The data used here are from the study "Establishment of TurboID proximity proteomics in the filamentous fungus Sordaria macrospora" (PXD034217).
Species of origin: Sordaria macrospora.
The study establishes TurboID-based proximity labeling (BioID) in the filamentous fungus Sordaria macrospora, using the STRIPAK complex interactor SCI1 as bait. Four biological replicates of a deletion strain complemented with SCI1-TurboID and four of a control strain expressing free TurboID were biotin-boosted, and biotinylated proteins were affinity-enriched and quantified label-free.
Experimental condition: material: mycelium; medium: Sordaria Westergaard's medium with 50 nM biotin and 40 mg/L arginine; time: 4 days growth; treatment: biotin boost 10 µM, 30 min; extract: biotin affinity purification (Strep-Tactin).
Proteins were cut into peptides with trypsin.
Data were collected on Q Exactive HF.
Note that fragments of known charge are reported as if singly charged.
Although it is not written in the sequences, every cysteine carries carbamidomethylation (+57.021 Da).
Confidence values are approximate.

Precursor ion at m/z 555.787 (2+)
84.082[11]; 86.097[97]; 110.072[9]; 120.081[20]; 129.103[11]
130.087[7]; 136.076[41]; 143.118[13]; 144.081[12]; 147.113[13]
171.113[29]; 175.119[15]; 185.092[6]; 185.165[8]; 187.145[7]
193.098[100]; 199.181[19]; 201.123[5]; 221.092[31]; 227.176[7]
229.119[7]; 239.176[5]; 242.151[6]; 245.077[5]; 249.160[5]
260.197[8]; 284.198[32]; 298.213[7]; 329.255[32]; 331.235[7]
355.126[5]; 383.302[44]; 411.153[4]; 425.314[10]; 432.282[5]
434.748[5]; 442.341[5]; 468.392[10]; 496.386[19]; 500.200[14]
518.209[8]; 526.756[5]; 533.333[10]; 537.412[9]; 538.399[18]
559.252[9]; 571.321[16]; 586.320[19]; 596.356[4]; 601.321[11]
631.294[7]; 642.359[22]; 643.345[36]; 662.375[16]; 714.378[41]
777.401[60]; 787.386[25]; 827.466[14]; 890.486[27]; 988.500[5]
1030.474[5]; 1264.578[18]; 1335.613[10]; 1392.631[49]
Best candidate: GYIDETTAIK
Conf.: 99%
Formula: C49H79N11O18 | Monoisotopic mass: 1109.5605 Da | Bonds covered: 8 of 9 | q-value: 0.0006 | Residues the ladder does not order: G1-Y2
Fragment matches: 84.082 imm. K-NH3, 86.097 imm. L/I, 129.103 y1-H2O, 130.087 y1-NH3, 136.076 imm. Y, 147.113 y1, 193.098 a2, 221.092 b2, 260.197 y2, 331.235 y3, 432.282 y4, 533.333 y5, 662.375 y6, 777.401 y7, 890.486 y8